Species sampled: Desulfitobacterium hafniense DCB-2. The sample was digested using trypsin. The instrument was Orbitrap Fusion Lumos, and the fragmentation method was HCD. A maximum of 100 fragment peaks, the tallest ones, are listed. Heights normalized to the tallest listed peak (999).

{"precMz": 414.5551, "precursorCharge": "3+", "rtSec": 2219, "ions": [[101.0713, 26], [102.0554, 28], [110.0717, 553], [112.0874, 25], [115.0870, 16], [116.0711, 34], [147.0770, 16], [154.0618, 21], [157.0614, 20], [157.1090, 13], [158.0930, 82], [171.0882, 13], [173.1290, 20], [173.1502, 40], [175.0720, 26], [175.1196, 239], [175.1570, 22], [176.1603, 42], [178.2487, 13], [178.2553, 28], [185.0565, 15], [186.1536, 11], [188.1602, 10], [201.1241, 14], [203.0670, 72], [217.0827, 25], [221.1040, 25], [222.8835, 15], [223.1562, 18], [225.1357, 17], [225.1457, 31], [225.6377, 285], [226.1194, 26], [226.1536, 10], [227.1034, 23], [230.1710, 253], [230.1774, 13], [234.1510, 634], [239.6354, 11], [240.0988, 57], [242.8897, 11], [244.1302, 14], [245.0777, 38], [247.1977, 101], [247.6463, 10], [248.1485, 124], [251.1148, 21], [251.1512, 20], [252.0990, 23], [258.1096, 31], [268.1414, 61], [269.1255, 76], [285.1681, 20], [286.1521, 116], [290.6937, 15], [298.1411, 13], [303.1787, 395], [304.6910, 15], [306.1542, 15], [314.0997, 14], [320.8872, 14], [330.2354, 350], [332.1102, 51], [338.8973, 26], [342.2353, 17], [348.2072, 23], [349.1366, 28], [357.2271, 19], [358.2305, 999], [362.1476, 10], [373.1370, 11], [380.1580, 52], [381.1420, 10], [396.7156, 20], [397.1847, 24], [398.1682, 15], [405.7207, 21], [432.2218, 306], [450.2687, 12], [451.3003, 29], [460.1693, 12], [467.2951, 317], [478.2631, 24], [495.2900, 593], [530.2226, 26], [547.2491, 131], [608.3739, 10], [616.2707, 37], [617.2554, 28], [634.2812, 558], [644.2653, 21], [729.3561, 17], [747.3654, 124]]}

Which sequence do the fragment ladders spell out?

The precursor m/z of 414.5551 at charge 3+ translates to a neutral mass of 1240.643 Da.

y series (read from the C-terminus; start 19.018, water plus a proton):
y1 175.1196: +156.1018 = R
y2 303.1787: +128.0591 = Q
y3 432.2218: +129.0431 = E
y4 547.2491: +115.0273 = D
y5 634.2812: +87.0321 = S
y6 747.3654: +113.0842 = L/I
Difference between MH+ and the last y ion: 494.29 = a gap that fits H + Q, after taking off the terminal +229.16 (order open)

b ladder, starting at 1.007 for a proton, read from the N-terminus:
b1 358.2305: +357.2232 = Q with the terminal +229.16
b2 495.2900: +137.0595 = H
b3 608.3739: +113.0839 = L/I

matched_peptide = (tmt)-QHLSDEQR; calculated_mass = 1240.636 Da. The masses do not tell L from I, so that choice is not read from the ladders.

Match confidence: 0.99
Labelled peaks: 358.2305 is b1+, 495.2900 is b2+, 634.2812 is y5+, 110.0717 is imm H, 303.1787 is y2+, 330.2354 is a1+, 467.2951 is a2+, 432.2218 is y3+, 230.1710 is intact tag, 175.1196 is y1+, 547.2491 is y4+, 248.1485 is b2++, 747.3654 is y6+, 286.1521 is y2-NH3+, 158.0930 is y1-NH3+, 203.0670 is SD internal, 240.0988 is EQ-H2O internal, 332.1102 is SDE internal, 245.0777 is DE internal, 616.2707 is y5-H2O+, 258.1096 is EQ internal, 617.2554 is y5-NH3+, 102.0554 is imm E, 175.0720 is SD-CO internal, 101.0713 is imm Q, 530.2226 is y4-NH3+, 112.0874 is imm R-NH3, 217.0827 is DE-CO internal, 478.2631 is b2-NH3+, 348.2072 is b4++, 405.7207 is b5++, 285.1681 is y2-H2O+, 173.1290 is LS-CO internal, 396.7156 is b5-H2O++, 251.1512 is HL internal, 223.1562 is HL-CO internal, 729.3561 is y6-H2O+, 304.6910 is b3++, 185.0565 is SD-H2O internal, 201.1241 is LS internal, 314.0997 is SDE-H2O internal, 157.1090 is y1-H2O+, 460.1693 is SDEQ internal, 239.6354 is b2-NH3++, 373.1370 is DEQ internal, 608.3739 is b3+